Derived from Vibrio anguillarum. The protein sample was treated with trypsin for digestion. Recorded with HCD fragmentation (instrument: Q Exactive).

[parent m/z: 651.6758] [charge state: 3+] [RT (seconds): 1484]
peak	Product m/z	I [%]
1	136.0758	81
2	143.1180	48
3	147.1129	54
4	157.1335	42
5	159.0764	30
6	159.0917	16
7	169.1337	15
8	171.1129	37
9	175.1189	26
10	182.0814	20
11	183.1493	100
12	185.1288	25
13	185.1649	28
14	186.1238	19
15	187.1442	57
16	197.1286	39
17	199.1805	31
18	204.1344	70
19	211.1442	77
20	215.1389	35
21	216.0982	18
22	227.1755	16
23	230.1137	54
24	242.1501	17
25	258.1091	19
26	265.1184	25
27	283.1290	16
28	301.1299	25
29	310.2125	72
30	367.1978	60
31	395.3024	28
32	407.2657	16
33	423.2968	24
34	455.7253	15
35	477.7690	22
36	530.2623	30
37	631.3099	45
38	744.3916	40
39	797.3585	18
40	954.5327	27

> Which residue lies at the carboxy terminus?
K = lysine.

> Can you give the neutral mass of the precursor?
The neutral mass is 1952.006 Da, from (m/z − 1.00728) × 3.

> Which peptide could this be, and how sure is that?
1. LGVYHEQTAPLITYYGK (0.99)

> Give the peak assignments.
{"immonium Y": 136.0758, "a2": 143.1180, "y1": 147.1129, "b2": 171.1129, "y2-H2O": 186.1238, "y2": 204.1344, "y3": 367.1978, "b8-H2O++": 455.7253, "y8++": 477.7690, "y4": 530.2623, "y5": 631.3099, "y6": 744.3916, "y8": 954.5327}

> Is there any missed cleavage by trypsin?
No.